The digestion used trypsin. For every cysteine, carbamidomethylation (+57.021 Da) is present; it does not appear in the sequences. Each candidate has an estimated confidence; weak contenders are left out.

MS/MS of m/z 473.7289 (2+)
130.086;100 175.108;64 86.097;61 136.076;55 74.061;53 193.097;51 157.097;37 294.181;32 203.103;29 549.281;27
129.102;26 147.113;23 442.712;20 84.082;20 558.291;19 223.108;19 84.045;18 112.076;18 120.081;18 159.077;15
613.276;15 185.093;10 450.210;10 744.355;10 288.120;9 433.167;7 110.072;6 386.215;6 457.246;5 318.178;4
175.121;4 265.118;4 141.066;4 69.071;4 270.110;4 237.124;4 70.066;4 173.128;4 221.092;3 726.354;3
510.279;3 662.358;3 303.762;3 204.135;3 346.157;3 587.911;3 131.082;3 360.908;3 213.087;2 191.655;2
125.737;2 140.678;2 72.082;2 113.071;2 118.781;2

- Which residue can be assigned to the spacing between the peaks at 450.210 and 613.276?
  Subtraction gives 163.066, which matches the residue mass of tyrosine (Y) (163.063).

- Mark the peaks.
  175.121 = y(1) +R, 450.210 = y(3) +QM[Oxidation], 613.276 = y(4) +Y, 726.354 = y(5) +I, 221.092 = b(2) +GY, 386.215 = y(3)-CH4SO, 549.281 = y(4)-CH4SO, 662.358 = y(5)-CH4SO, 193.097 = a(2), 84.045 = imm. Q-NH3, 86.097 = imm. L/I, 136.076 = imm. Y

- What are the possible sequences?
  1. GYIYQM[Oxidation]R	0.85

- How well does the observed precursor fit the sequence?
  The m/z should be 473.7262 in theory, so the error is +5.7 ppm.